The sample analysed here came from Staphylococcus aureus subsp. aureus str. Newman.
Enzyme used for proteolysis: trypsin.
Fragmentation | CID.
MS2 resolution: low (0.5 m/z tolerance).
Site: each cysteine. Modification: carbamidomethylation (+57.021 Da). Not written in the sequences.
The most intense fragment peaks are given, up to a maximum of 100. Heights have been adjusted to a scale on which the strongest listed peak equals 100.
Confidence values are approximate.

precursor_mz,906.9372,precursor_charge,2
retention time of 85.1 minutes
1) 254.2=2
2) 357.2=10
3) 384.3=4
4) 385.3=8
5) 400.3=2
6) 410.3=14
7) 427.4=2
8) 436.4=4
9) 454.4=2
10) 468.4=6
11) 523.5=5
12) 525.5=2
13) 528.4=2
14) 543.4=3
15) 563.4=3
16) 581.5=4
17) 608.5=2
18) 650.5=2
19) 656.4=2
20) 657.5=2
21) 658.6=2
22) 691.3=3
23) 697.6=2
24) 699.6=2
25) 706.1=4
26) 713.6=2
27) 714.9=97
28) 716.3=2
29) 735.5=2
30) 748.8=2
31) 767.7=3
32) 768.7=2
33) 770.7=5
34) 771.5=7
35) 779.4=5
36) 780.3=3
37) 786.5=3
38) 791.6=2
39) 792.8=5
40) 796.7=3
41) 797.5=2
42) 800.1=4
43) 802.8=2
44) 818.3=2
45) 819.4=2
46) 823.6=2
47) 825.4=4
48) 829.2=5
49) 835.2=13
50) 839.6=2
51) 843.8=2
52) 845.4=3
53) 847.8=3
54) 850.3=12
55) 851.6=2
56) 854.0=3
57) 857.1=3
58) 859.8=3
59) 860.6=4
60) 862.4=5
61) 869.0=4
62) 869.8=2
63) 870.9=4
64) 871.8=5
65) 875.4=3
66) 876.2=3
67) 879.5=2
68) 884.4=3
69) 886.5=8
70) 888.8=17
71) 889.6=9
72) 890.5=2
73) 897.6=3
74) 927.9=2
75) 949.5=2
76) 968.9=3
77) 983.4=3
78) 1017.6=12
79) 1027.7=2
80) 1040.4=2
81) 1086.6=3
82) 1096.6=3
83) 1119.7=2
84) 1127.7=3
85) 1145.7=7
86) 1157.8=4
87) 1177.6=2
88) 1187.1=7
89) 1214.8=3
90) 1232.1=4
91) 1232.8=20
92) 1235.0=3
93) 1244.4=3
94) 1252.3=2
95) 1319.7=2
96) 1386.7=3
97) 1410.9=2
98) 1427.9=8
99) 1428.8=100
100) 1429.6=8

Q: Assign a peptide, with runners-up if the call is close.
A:
  LTGIPVSQMDDNDIER[Label:13C(6)15N(4)]	secure

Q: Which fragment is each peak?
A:
mz,ion
385.3,b4
410.3,y3-NH3
427.4,y3
581.5,b6
650.5,b7-H2O
656.4,y5
714.9,y12++
771.5,y6
796.7,b8
800.1,y14++
850.3,y15++
886.5,y7
1017.6,y8
1127.7,y9-H2O
1145.7,y9
1157.8,b11
1232.8,y10
1386.7,b13
1428.8,y12
1429.6,y12 isotope

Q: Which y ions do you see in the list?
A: y3, y5, y6, y7, y8, y9, y10, y12, y14 and y15.